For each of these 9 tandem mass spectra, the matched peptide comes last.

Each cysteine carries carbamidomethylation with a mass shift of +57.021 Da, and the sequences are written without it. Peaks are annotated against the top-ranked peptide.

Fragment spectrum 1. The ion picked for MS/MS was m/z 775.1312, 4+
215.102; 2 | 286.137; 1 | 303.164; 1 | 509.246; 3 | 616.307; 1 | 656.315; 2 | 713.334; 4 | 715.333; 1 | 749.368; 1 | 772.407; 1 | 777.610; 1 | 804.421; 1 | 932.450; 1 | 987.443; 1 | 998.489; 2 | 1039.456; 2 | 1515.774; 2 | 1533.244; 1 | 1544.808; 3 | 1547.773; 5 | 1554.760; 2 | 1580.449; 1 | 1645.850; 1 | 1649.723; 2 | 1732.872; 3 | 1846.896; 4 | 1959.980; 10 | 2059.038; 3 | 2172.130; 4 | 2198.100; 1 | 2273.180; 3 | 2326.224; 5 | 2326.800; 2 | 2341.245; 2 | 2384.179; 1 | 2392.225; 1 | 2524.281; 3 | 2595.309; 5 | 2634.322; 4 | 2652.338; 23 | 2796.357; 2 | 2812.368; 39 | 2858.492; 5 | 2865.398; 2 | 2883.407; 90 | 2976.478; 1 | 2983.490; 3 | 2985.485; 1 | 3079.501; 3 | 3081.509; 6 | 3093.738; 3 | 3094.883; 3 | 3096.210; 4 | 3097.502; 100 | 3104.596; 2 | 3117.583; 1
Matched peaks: 215.102 b2; 286.137 b3; 509.246 y5; 616.307 y16^3; 656.315 y6; 713.334 y7; 1039.456 b10; 1846.896 y16; 1959.980 y17; 2059.038 y18; 2172.130 y19; 2273.180 y20; 2392.225 y21-H2O; 2524.281 y22; 2595.309 y23; 2634.322 y24-H2O; 2652.338 y24; 2812.368 y25; 2865.398 y26-H2O; 2883.407 y26; 3097.502 prec
Top hit: DVACGANHTLVLDSQKRVFSWGFGGYGR (prob. 90%)

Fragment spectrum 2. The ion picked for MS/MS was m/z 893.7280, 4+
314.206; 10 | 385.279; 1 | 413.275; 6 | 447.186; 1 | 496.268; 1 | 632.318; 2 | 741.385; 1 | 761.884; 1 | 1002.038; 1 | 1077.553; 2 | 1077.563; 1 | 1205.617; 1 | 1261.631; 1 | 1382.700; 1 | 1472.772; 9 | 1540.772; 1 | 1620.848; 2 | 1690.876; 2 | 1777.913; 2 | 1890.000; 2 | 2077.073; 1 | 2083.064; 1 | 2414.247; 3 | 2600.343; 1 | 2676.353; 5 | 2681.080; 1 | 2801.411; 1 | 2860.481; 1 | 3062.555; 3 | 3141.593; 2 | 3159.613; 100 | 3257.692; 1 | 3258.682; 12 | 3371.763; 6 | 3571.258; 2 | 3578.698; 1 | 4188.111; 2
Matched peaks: 314.206 b3; 385.279 a4; 413.275 b4; 447.186 int(PSDF); 1077.563 y9; 1205.617 y10; 1472.772 y13; 1620.848 y29-H2O^2; 1690.876 y15; 1777.913 y16; 2077.073 y18; 2414.247 y21; 2600.343 y23; 2860.481 y25; 3062.555 y27; 3141.593 y28-H2O; 3159.613 y28; 3258.682 y29; 3371.763 y30
Top hit: SLLVPSDFLSVHLSWLSAFPLGQPFSLHHPSR (prob. 90%)

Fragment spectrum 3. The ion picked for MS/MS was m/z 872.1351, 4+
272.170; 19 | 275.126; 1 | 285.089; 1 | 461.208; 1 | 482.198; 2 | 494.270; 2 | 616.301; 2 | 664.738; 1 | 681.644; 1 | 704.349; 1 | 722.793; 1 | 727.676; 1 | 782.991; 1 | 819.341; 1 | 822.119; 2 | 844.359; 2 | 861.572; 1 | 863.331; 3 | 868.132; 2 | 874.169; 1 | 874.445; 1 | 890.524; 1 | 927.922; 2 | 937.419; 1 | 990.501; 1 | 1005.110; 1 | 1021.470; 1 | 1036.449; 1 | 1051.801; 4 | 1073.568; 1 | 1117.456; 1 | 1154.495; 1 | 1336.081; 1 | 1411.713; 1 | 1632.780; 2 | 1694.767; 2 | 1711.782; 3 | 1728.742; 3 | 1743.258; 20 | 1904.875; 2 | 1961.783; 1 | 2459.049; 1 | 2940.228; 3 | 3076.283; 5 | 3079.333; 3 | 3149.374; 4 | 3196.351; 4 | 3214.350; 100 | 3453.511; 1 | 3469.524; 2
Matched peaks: 272.170 y2; 275.126 b2; 461.208 b3; 482.198 b11^3; 616.301 y6; 722.793 b11^2; 782.991 b19^3; 1021.470 y18^2; 1743.258 prec^2; 1904.875 y17; 3196.351 b27-H2O; 3214.350 b27
Top hit: HHWM(+15.99)YNATSYHHSYEDTGLLCIHASADPR (prob. 90%)

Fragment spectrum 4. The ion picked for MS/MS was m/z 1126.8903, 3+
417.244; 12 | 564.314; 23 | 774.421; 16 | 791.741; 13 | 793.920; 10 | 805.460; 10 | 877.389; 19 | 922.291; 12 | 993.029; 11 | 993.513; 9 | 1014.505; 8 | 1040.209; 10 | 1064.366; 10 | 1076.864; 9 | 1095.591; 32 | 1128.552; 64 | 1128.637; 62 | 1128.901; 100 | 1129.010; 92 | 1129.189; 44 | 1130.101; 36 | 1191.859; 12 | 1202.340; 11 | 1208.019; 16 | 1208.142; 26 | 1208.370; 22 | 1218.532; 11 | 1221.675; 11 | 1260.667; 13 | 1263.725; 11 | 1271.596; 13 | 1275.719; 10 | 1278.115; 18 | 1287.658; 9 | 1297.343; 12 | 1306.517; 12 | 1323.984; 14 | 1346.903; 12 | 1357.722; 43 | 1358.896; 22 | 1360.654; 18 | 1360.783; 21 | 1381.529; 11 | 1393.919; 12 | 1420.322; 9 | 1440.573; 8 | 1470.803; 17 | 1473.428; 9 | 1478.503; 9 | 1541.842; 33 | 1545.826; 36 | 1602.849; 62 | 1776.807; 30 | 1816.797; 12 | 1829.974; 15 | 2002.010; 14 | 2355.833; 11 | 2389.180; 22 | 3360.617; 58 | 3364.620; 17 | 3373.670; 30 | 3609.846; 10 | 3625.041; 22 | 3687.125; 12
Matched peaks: 417.244 y3; 564.314 y4; 805.460 y6; 877.389 b8; 1545.826 y13; 1602.849 y14; 1776.807 b16; 1816.797 b17-NH3; 1829.974 y16; 2002.010 y18; 2389.180 y21
Top hit: AISCM(+15.99)GQIICNLGDNLGPDLSNTLQIFLER (prob. 90%)

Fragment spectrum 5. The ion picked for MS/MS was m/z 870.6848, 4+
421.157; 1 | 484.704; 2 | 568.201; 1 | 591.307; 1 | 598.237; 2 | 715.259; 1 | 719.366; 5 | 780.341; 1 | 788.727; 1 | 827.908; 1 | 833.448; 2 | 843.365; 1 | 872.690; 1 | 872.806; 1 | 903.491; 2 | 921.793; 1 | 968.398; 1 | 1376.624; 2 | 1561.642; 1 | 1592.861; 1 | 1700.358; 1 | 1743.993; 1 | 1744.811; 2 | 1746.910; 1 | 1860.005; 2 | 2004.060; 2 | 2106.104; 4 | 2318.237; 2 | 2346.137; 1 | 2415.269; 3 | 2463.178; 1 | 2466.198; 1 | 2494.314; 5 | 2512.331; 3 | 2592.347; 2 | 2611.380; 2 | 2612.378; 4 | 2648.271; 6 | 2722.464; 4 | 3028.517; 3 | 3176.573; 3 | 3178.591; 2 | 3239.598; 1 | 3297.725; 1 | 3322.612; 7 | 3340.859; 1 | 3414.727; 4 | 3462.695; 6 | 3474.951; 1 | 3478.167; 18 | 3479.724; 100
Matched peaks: 421.157 int(M(+15.99)CI); 591.307 y5; 598.237 b5; 719.366 y6; 903.491 y8; 968.398 b8; 1592.861 y15-NH3; 1746.910 y16; 1860.005 y17; 2004.060 y19; 2318.237 y22; 2415.269 y23; 2463.178 b23; 2494.314 y24-H2O; 2512.331 y24; 2592.347 y25-NH3; 2648.271 b25; 2722.464 y26; 3176.573 y29; 3479.724 prec
Top hit: GVFM(+15.99)M(+15.99)CIPPPNVTGSLHLGHALTNAIQDSLTR (prob. 90%)

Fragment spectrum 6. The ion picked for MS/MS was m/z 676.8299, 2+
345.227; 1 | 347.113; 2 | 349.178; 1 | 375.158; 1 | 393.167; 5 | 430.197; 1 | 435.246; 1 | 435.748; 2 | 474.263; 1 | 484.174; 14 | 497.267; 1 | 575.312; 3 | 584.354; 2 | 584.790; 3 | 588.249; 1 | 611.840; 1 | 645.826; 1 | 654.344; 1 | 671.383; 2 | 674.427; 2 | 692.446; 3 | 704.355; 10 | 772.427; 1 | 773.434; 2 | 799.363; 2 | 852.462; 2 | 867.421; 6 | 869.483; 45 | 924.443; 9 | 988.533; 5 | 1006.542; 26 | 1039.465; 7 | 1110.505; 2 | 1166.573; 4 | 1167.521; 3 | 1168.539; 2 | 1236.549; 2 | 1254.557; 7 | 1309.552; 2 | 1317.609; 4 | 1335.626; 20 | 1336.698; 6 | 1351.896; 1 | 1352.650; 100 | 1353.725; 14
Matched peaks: 347.113 b2; 435.246 y8^2; 484.174 b3; 584.354 y5; 671.383 y6; 772.427 y7; 852.462 y8-NH3; 869.483 y8; 988.533 y9-H2O; 1006.542 y9; 1166.573 y10; 1352.650 prec
Top hit: WCHPTSPNVVR (prob. 99%)

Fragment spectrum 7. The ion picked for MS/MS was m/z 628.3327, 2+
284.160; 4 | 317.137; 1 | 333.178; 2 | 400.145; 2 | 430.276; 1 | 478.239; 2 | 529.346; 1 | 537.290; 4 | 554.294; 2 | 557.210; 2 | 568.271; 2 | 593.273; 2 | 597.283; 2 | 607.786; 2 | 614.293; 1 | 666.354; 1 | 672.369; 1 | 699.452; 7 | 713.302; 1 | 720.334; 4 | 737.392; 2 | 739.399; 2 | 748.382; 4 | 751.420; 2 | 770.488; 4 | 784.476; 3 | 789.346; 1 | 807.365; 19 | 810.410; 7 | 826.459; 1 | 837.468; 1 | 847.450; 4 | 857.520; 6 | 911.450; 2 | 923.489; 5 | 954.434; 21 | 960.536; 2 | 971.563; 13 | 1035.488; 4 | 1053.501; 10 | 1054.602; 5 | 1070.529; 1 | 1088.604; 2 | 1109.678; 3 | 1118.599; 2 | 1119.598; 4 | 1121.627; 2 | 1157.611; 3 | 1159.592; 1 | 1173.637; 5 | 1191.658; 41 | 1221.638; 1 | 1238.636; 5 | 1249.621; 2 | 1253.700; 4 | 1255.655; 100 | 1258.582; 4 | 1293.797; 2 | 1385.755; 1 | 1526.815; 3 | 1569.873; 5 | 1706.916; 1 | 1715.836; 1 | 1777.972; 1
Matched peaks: 430.276 y4; 557.210 b5; 699.452 y7; 713.302 b7; 770.488 y8; 857.520 y9; 971.563 y10; 1054.602 y11-CH4SO; 1118.599 y11; 1255.655 prec
Top hit: HM(+15.99)NSAGVLAALR (prob. 90%)

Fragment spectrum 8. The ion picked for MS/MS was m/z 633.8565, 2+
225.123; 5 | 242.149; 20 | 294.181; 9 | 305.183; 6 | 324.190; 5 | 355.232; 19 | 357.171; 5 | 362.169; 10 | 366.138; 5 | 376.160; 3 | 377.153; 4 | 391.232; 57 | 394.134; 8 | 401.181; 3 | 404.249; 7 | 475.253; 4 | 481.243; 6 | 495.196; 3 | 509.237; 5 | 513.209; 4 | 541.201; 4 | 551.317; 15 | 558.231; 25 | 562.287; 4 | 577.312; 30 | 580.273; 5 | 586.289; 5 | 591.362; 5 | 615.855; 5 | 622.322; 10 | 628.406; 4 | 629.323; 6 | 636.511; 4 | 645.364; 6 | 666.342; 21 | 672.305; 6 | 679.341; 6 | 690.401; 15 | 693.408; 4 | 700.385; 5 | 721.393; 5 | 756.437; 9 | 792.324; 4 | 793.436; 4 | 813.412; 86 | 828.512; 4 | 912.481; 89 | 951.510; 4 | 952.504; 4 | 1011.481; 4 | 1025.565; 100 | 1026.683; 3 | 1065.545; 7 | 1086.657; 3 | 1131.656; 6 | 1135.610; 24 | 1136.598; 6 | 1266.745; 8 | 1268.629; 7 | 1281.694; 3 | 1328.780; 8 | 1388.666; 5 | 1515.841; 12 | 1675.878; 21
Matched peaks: 225.123 b2-NH3; 242.149 b2; 305.183 y3; 355.232 b3; 362.169 int(VFD); 404.249 y4; 475.253 int(IVFD); 509.237 int(VFDF); 551.317 y5; 577.312 y10^2; 666.342 y6; 813.412 y7; 912.481 y8; 1025.565 y9; 1135.610 y10-H2O; 1136.598 y10-NH3
Top hit: LQIVFDFVASK (prob. 99%)

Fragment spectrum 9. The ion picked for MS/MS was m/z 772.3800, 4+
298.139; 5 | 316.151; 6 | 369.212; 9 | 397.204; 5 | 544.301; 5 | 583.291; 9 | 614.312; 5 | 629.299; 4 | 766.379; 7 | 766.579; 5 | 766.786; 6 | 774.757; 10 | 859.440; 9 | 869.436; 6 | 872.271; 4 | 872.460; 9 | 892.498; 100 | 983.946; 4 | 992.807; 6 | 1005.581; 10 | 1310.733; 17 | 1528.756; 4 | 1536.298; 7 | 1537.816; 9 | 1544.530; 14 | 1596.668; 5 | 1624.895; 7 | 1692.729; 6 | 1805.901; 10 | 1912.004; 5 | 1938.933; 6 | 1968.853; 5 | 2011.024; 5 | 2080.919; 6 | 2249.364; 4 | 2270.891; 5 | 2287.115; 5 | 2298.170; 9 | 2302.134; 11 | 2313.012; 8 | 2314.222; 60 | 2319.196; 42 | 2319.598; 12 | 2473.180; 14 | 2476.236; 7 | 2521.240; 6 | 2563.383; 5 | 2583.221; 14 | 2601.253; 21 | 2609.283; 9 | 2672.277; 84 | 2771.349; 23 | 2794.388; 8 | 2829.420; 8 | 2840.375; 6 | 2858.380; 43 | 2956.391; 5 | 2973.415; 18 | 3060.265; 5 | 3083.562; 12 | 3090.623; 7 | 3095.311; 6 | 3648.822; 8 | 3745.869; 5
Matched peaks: 298.139 b3-H2O; 316.151 b3; 397.204 b4-H2O; 583.291 y5; 614.312 b6; 892.498 y8; 1005.581 y9; 1310.733 y12; 2011.024 y17; 2287.115 y19; 2473.180 y20; 2583.221 y21-H2O; 2601.253 y21; 2672.277 y22; 2771.349 y23; 2794.388 y24-CH4SO; 2840.375 y24-H2O; 2858.380 y24; 2956.391 y25-NH3; 2973.415 y25
Top hit: LDSVAQWM(+15.99)EHFETWPAHLPIVAHAER (prob. 90%)

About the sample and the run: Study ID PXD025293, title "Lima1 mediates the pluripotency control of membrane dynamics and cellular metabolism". Origin (species): Mus musculus. The study examines the role of Lima1 in mouse embryos and pluripotent stem cells, including its control by the naive pluripotency circuit and its function in membrane blebbing and mitochondrial energetics. This proteomics dataset identifies potential Lima1 interactors by proximity-dependent biotinylation followed by enrichment of biotinylated peptides. Peptides were produced with trypsin as the protease. Analysis was carried out on timsTOF Pro. Peaks come from MaxQuant's processed lists, in which most multiply charged fragments are given as 1+.